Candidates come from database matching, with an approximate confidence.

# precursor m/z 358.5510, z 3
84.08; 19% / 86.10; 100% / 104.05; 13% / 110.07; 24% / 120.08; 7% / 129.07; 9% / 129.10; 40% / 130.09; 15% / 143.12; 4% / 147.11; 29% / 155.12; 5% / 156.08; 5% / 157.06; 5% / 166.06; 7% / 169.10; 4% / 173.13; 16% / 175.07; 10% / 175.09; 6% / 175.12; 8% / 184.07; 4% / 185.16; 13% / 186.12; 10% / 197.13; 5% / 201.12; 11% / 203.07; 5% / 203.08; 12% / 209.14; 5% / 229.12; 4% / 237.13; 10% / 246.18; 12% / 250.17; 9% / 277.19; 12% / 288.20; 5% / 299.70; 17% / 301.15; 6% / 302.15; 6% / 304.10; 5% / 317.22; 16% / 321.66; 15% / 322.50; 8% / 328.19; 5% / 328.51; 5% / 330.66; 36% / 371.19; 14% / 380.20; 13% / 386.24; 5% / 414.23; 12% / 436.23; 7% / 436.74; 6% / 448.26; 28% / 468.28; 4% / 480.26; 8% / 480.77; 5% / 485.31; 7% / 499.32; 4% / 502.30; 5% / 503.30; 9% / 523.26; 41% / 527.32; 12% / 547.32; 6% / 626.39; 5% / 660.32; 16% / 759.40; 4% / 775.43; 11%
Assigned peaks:
m/z 147.11: y1+ +K
m/z 246.18: y2+ +V
m/z 317.22: y3+ +A
m/z 448.26: y4+ +M
m/z 547.32: y5+ +V
m/z 775.43: y7+ +DI
m/z 414.23: b4+
m/z 527.32: b5+ +I
m/z 626.39: b6+ +V
m/z 129.10: y1-H2O+
m/z 130.09: y1-NH3+
m/z 143.12: a2+
m/z 386.24: a4+
m/z 499.32: a5+
m/z 301.15: int GKD
m/z 302.15: int VMA
m/z 328.19: int DIV
m/z 84.08: Imm-K-NH3
m/z 86.10: Imm-L/I
m/z 104.05: Imm-M
Top candidate: IGKDIVMAVK
Certainty: 0.99
Mods: none
Elemental formula: C48H88N12O13S
Calculated mass: 1072.6315 Da
Share of listed intensity explained: 45%
Bonds covered: 7 of 9
Measured neutral mass: 1072.631 Da
Residues whose order the peaks leave open: I1-K3

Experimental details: Source species: Maribacter sp. MAR_2009_72. Cells pelleted, bead-beating lysis, short SDS-PAGE run, in-gel trypsin digestion, C18 desalting; EASY-nLC 1200 with self-packed C18 column, 85 min gradient, Q Exactive HF data-dependent top 15 acquisition, label-free quantification. Sample conditions: strain: MAR_2009_72 (DSM 29384); material: cells; medium: HaHa_100V with 0.3 g/L casamino acids; treatment: galactose; dose: 2 g/L; time: harvest at OD600 0.25. The peptides result from digestion with trypsin. Acquired on Q Exactive HF with HCD.